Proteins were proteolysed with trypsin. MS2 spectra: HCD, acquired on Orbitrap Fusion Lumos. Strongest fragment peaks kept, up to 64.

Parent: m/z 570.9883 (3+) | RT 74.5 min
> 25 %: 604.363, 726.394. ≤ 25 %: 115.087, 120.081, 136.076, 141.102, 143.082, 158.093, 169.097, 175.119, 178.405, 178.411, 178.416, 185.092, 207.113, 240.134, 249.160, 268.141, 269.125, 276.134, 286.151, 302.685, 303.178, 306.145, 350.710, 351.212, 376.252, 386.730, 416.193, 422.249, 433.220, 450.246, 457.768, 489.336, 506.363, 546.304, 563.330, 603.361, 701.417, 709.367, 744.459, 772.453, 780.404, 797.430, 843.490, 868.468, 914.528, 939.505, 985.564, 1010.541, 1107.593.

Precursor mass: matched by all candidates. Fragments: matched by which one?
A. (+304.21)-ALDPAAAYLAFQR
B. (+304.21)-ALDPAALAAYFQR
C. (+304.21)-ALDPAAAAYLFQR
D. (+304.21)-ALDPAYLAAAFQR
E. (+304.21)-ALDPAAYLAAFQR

Best fit: C
Matched ions (b and y): 15 for A, 13 for B, 18 for C, 11 for D and 13 for E.

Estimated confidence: very high, 99%
Ion assignments: 175.119 y1, 303.178 y2, 450.246 y3, 563.330 y4, 726.394 y5, 797.430 y6, 868.468 y7, 939.505 y8, 1010.541 y9, 1107.593 y10, 376.252 b1, 489.336 b2, 604.363 b3, 701.417 b4, 772.453 b5, 843.490 b6, 914.528 b7, 985.564 b8, 158.093 y1-NH3, 286.151 y2-NH3, 433.220 y3-NH3, 546.304 y4-NH3, 709.367 y5-NH3, 780.404 y6-NH3, 744.459 a5, 115.087 internal AA-CO, 141.102 internal PA-CO, 143.082 internal AA, 169.097 internal PA, 240.134 internal PAA, 276.134 internal FQ, 306.145 internal AAY, 120.081 imm(F), 136.076 imm(Y)